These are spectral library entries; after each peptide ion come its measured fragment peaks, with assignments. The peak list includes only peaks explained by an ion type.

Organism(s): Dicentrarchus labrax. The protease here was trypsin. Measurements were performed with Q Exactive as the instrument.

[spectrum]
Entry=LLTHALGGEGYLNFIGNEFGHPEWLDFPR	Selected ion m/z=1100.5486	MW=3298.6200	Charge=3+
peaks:
- 239.114 (13) internal TH
- 255.145 (6) y2-NH3
- 272.171 (15) y2
- 310.150 (15) internal THA
- 322.187 (5) internal HAL
- 419.239 (63) y3
- 423.234 (14) internal LTHA
- 437.286 (6) a4
- 447.271 (7) b4-H2O
- 465.281 (12) b4
- 508.323 (14) a5
- 518.308 (6) b5-H2O
- 534.267 (9) y4
- 536.318 (38) b5
- 621.407 (5) a6
- 647.349 (7) y5
- 649.403 (16) b6
- 706.423 (7) b7
- 833.428 (17) y6
- 892.485 (9) b9
- 949.506 (5) b10
- 1059.524 (100) y8
- 1112.572 (12) b11
- 1196.581 (12) y9
- 1225.655 (7) b12
- 1253.602 (17) y10
- 1326.114 (10) y23++
- 1339.703 (7) b13
- 1382.670 (8) y24++
- 1400.675 (17) y11
- 1486.768 (5) b14
- 1529.711 (5) y12
- 1700.780 (30) y14
- 1813.857 (9) y15
Certainty: near certain